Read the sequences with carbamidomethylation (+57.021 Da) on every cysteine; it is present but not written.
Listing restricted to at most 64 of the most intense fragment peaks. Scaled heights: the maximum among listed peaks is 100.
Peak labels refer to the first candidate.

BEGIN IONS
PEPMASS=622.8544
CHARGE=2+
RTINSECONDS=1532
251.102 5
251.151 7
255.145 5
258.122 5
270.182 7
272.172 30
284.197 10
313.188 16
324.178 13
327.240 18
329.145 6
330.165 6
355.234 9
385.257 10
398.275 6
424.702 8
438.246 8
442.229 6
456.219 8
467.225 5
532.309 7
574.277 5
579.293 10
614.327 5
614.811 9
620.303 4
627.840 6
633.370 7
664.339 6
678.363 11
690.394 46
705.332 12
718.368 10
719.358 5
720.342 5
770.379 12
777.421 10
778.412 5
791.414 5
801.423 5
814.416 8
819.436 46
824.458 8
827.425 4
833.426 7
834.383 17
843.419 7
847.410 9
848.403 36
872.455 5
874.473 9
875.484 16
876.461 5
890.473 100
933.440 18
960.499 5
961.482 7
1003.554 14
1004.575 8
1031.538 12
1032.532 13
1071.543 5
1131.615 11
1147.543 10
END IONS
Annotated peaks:
272.172  y2 +PR
385.257  y3 +I
633.370  y5 +TF
690.394  y6 +G
819.436  y7 +E
890.473  y8 +A
1003.554  y9 +I
1131.615  y11 +GA
355.234  b4
255.145  y2-NH3
801.423  y7-H2O
872.455  y8-H2O
327.240  a4
313.188  internal-GAIA
Best candidate: LGAIAEGTFIPR
Confidence: secure
PTMs: none; Chemical formula: C57H93N15O16; Monoisotopic mass: 1243.6925 Da; Explained intensity: 43%; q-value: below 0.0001; Protein: FeS assembly protein SufD (sufD, Q1DD58); Location: 57-68; Protein's organism: Myxococcus xanthus; Measured neutral mass: 1243.694 Da

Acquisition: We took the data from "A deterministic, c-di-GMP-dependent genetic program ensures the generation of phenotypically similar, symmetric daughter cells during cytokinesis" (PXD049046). Derived from Myxococcus xanthus. Sample conditions: material: cells; treatment: biotin 100 µM and cephalexin 35 µg/ml; time: 4 h; medium: 1% CTT liquid medium; extract: streptavidin enrichment of biotinylated proteins, on-bead tryptic digest. The digest was prepared with trypsin. The fragmentation method was HCD, and the measurements were made on Orbitrap Exploris 480.